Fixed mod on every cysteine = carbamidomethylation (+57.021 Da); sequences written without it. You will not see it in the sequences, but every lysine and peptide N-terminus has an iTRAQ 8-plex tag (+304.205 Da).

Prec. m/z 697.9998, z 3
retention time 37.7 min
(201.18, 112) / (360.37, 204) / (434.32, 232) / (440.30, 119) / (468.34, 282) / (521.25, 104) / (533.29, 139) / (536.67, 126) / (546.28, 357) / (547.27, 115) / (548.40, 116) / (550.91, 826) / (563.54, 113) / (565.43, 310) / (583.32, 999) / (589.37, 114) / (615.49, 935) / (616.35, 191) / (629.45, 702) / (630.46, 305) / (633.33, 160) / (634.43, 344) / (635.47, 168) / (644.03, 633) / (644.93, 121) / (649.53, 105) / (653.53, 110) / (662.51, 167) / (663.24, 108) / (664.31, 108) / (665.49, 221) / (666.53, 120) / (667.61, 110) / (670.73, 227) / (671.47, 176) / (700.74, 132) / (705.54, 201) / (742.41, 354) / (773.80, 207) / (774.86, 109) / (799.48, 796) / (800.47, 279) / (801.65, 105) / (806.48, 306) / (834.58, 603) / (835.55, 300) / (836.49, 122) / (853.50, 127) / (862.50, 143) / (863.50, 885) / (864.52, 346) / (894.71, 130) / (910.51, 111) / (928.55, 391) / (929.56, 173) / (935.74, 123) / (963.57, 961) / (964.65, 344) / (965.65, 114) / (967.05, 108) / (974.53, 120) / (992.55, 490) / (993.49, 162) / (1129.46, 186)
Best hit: ESLAEEHEGLM(+15.99)GEGQR, probability 99%
Modified residues: oxidation on M11 | Molecular formula: C78[13C]7H138N25[15N]O33S | Mass error: -3.3 ppm | Bond coverage: 12 of 15 | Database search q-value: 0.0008 | Observed mass: 2090.978 Da
Labelled peaks: 360.37 [y3], 434.32 [b1], 521.25 [b2], 546.28 [y5], 547.27 [y5+i], 550.91 [b7^2], 565.43 [y10^2], 615.49 [b8^2], 634.43 [b3], 635.47 [b3+i], 644.03 [b9^2], 700.74 [b10^2], 705.54 [b4], 773.80 [b11^2], 806.48 [y7], 834.58 [b5], 835.55 [b5+i], 863.50 [y8], 864.52 [y8+i], 963.57 [b6], 964.65 [b6+i], 974.53 [y9-H2O], 992.55 [y9], 993.49 [y9+i], 1129.46 [y10]

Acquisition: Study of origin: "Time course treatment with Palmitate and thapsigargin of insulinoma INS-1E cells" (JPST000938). The biological material was derived from Rattus rattus. Recorded for this sample: material: INS-1E insulinoma cells; strain: INS-1E. Proteins were proteolysed with trypsin. The instrument was LTQ Orbitrap Velos, and the fragmentation method was CID. Expect fragment mass errors of up to 0.5 m/z.